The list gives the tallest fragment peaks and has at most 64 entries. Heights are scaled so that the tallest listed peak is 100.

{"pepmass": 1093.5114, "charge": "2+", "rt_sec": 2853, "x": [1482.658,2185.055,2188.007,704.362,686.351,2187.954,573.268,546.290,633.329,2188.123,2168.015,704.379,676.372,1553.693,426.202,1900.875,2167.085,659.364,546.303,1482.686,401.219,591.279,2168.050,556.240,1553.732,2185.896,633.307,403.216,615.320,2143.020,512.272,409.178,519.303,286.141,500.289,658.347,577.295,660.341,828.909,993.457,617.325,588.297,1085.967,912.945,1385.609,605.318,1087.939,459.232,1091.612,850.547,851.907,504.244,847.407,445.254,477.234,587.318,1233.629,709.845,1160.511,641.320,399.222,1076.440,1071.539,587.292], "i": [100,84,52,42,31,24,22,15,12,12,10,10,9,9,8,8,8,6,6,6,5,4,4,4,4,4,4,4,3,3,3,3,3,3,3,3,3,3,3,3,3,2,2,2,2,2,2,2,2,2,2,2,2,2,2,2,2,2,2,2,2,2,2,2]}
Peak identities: 401.219 y3 +PER; 500.289 y4 +V; 1385.609 y11; 1482.658 y12 +P; 1553.693 y13 +A; 1900.875 y16 +FLS; 286.141 b3 +GVE; 546.290 b5 +FL; 633.329 b6 +S; 704.362 b7 +A; 615.320 b6-H2O; 686.351 b7-H2O; 676.372 a7; 477.234 internal EFLS
Candidate peptides:
#1 GVEFLSAPPEAYYDM(ox)VPER	high, 90%
Molecular formula: C99H144N22O32S
Calculated monoisotopic mass: 2185.0038 Da
Explained intensity: 41%
Bond coverage: 7 of 18
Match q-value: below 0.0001
Protein: 4-hydroxyphenylpyruvate dioxygenase (hppD, A0A3M7THX7)
Residues: 283-301
Organism: Chryseobacterium nematophagum
Precursor neutral mass: 2185.008 Da

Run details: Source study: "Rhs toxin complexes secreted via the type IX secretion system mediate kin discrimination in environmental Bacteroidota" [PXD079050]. The sample under study is from Chryseobacterium nematophagum. Conditions of this sample: material: culture supernatant (secreted proteins); time: overnight culture; extract: TCA precipitation. For digestion, trypsin was used. Spectra were acquired on timsTOF HT.